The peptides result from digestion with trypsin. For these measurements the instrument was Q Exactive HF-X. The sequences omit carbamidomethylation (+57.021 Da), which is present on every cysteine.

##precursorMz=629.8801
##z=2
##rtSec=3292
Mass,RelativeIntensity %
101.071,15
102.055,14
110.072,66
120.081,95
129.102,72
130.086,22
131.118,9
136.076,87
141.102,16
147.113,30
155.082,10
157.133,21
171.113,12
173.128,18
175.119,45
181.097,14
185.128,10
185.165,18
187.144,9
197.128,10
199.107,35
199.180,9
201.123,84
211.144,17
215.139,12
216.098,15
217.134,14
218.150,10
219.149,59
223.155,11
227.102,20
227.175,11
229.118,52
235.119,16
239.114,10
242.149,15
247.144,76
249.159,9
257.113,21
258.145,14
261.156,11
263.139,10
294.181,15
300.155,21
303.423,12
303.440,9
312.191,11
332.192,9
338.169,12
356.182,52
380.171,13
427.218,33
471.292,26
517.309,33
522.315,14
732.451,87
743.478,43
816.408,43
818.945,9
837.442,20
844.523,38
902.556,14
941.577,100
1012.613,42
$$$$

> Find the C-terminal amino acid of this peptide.
Arginine, i.e. R.

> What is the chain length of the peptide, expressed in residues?
Number of residues: 12.

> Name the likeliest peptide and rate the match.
{"VFAPTLLTVAAR": 0.99}

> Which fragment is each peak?
mz,ion
941.577,y9+
120.081,imm. F
247.144,b2+
219.149,a2+
175.119,y1+
743.478,y7+
1012.613,y10+
844.523,y8+
517.309,y5+
471.292,y9++
242.149,int(VAA)
294.181,int(PTL-H2O)
312.191,int(PTL)

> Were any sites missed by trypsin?
No missed cleavages.

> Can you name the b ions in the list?
b2.

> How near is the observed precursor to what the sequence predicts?
The deviation from the calculated m/z of 629.8795 is +0.9 ppm.